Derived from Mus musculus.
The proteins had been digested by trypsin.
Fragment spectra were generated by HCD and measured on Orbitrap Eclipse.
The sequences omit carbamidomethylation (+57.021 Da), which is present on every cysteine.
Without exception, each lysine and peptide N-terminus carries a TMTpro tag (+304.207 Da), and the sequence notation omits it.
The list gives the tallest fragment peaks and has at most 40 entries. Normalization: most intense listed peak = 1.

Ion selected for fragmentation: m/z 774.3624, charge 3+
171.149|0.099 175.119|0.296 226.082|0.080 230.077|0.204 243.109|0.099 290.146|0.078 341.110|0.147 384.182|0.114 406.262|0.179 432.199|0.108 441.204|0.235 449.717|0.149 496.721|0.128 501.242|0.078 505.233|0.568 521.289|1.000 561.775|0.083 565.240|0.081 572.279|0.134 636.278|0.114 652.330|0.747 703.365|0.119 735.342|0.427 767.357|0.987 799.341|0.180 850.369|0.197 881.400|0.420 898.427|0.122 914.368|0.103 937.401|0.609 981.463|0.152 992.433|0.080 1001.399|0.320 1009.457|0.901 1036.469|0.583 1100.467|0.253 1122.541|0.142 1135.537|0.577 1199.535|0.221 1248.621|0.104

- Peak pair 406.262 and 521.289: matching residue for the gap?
  Peak-to-peak difference 115.027; matches aspartate (D), residue mass 115.027.

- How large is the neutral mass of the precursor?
  The calculation (m/z − 1.00728) × 3 returns 2320.065 Da.

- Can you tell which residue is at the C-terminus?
  R, arginine.

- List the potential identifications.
  TDMDNQIVVSDYAQM[Oxidation]DR
P(correct): 0.99
Close rivals: none in contention

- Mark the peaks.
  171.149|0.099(unknown) 175.119|0.296(y1+) 226.082|0.080(unknown) 230.077|0.204(int DN) 243.109|0.099(int NQ) 290.146|0.078(y2+) 341.110|0.147(unknown) 384.182|0.114(unknown) 406.262|0.179(b1+) 432.199|0.108(unknown) 441.204|0.235(unknown) 449.717|0.149(unknown) 496.721|0.128(unknown) 501.242|0.078(y4-CH4SO+) 505.233|0.568(unknown) 521.289|1.000(b2+) 561.775|0.083(unknown) 565.240|0.081(y4+) 572.279|0.134(y5-CH4SO+) 636.278|0.114(y5+) 652.330|0.747(b3+) 703.365|0.119(unknown) 735.342|0.427(y6-CH4SO+) 767.357|0.987(b4+) 799.341|0.180(y6+) 850.369|0.197(y7-CH4SO+) 881.400|0.420(b5+) 898.427|0.122(unknown) 914.368|0.103(y7+) 937.401|0.609(y8-CH4SO+) 981.463|0.152(a6+) 992.433|0.080(b6-NH3+) 1001.399|0.320(y8+) 1009.457|0.901(b6+) 1036.469|0.583(y9-CH4SO+) 1100.467|0.253(y9+) 1122.541|0.142(b7+) 1135.537|0.577(y10-CH4SO+) 1199.535|0.221(y10+) 1248.621|0.104(y11-CH4SO+)

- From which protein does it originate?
  T-complex protein 1 subunit delta (Cct4, P80315), residues 258 to 274.

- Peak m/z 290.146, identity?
  The annotation at m/z 290.146 is y2+, which stands for the last 2 residues (DR), charge 1+.

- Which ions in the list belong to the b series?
  b1, b2, b3, b4, b5, b6 and b7.

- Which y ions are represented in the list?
  y1, y2, y4, y5, y6, y7, y8, y9 and y10.